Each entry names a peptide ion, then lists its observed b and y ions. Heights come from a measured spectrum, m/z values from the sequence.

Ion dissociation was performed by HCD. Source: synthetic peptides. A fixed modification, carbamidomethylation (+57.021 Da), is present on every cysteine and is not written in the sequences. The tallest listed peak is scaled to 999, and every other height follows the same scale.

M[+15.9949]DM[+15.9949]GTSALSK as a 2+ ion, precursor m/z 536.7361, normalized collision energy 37
mass=147.1128, height=410 [y1+]; mass=234.1448, height=999 [y2+]; mass=263.0696, height=380 [b2+]
mass=347.2289, height=330 [y3+]; mass=405.7049, height=40 [y8++]; mass=410.1050, height=110 [b3+]
mass=418.2660, height=180 [y4+]; mass=463.2184, height=70 [y9++]; mass=467.1265, height=30 [b4+]
mass=505.2980, height=370 [y5+]; mass=568.1741, height=30 [b5+]; mass=606.3457, height=200 [y6+]
mass=655.2062, height=10 [b6+]; mass=663.3672, height=769 [y7+]; mass=726.2433, height=30 [b7+]
mass=810.4026, height=180 [y8+]; mass=925.4295, height=120 [y9+]

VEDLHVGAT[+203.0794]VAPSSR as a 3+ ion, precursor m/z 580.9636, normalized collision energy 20
mass=223.6215, height=160 [y4++]; mass=229.1183, height=190 [b2+]; mass=259.1401, height=110 [y5++]
mass=308.6743, height=20 [y6++]; mass=344.1452, height=30 [b3+]; mass=446.2358, height=999 [y4+]
mass=457.2293, height=20 [b4+]; mass=517.2729, height=470 [y5+]; mass=594.2882, height=190 [b5+]
mass=616.3413, height=160 [y6+]; mass=693.3566, height=380 [b6+]; mass=750.3781, height=40 [b7+]
mass=756.8863, height=310 [y13++]; mass=821.4152, height=190 [b8+]

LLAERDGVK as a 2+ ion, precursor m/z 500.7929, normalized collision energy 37
mass=147.1128, height=230 [y1+]; mass=227.1754, height=170 [b2+]; mass=246.1812, height=20 [y2+]
mass=298.2125, height=20 [b3+]; mass=303.2027, height=120 [y3+]; mass=387.7089, height=60 [y7++]
mass=418.2296, height=20 [y4+]; mass=444.2509, height=190 [y8++]; mass=574.3307, height=90 [y5+]
mass=698.3832, height=100 [b6+]; mass=703.3734, height=120 [y6+]; mass=755.4046, height=110 [b7+]
mass=774.4105, height=999 [y7+]; mass=854.4730, height=70 [b8+]; mass=887.4945, height=320 [y8+]

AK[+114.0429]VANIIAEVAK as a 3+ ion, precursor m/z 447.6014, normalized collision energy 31
mass=147.1128, height=90 [y1+]; mass=218.1499, height=210 [y2+]; mass=242.6475, height=10 [b4++]
mass=299.6690, height=30 [b5++]; mass=315.6947, height=30 [y6++]; mass=317.2183, height=170 [y3+]
mass=356.2110, height=10 [b6++]; mass=413.2507, height=110 [b3+]; mass=446.2609, height=130 [y4+]
mass=484.2878, height=90 [b4+]; mass=517.2980, height=999 [y5+]; mass=598.3307, height=380 [b5+]
mass=630.3821, height=450 [y6+]; mass=711.4148, height=400 [b6+]; mass=743.4662, height=40 [y7+]
mass=857.5091, height=20 [y8+]